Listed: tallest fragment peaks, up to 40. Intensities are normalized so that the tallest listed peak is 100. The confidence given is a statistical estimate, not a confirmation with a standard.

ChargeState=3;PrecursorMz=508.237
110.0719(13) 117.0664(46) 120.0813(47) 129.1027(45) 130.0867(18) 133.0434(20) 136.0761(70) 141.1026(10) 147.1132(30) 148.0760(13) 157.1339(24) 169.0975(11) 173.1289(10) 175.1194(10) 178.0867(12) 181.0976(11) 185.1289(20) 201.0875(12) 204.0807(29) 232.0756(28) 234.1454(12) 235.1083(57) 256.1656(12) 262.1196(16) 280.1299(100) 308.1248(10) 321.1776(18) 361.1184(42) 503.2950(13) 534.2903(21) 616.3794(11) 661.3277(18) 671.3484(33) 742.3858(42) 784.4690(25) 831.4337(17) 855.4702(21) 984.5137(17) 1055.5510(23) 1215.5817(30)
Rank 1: [Carbamidomethyl]-SYC[Carbamidomethyl]AEIAHNVSSK (prob. 0.60); alternatively anything else (prob. 0.40)
Measured neutral mass: 1521.689 Da
Peaks accounted for: 147.1132 y1+ +K, 234.1454 y2+ +S, 321.1776 y3+ +S, 534.2903 y5+ +NV, 671.3484 y6+ +H, 742.3858 y7+ +A, 855.4702 y8+ +I, 984.5137 y9+ +E, 1055.5510 y10+ +A, 1215.5817 y11+ +C[Carbamidomethyl], 308.1248 b2+ +[Carbamidomethyl]-SY, 129.1027 y1-H2O+, 130.0867 y1-NH3+, 117.0664 a1+, 280.1299 a2+, 157.1339 int(IA-CO), 185.1289 int(IA), 201.0875 int(AE), 204.0807 int(C[Carbamidomethyl]A-CO), 232.0756 int(C[Carbamidomethyl]A), 361.1184 int(C[Carbamidomethyl]AE), 110.0719 imm(H), 133.0434 imm(C(cam)), 136.0761 imm(Y)

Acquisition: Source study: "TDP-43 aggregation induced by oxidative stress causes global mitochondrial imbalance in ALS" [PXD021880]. The sample was obtained from Mus musculus. Digestion was done with trypsin. Instrument for these spectra: Q Exactive HF. The software merged each recognised isotope cluster into one peak at charge 1.